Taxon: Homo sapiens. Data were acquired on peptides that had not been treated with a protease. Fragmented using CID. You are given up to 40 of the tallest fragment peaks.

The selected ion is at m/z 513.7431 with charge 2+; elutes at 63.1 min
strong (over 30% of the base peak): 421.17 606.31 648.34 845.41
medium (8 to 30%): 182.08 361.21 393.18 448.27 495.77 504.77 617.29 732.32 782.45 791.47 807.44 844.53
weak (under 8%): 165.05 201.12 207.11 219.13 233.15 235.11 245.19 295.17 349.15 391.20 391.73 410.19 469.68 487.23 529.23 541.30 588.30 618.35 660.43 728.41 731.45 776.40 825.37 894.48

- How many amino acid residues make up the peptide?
  A total of 9 residues.

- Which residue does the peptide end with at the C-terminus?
  Tyrosine [Y].

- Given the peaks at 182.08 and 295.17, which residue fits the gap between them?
  Here the gap is 113.09, a match for leucine or isoleucine (L/I) with its residue mass of 113.08.

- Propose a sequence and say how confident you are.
  - AEGYPVDLY	99%

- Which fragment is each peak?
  [(606.31, "y5"), (421.17, "b4"), (845.41, "b8"), (393.18, "a4"), (182.08, "y1"), (617.29, "b6"), (732.32, "b7"), (295.17, "y2"), (410.19, "y3"), (588.30, "y5-H2O")]

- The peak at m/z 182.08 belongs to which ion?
  Identity of m/z 182.08: y1 - the last residue (Y), charge 1+.

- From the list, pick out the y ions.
  y1, y2, y3 and y5.

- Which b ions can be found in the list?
  b4, b6, b7 and b8.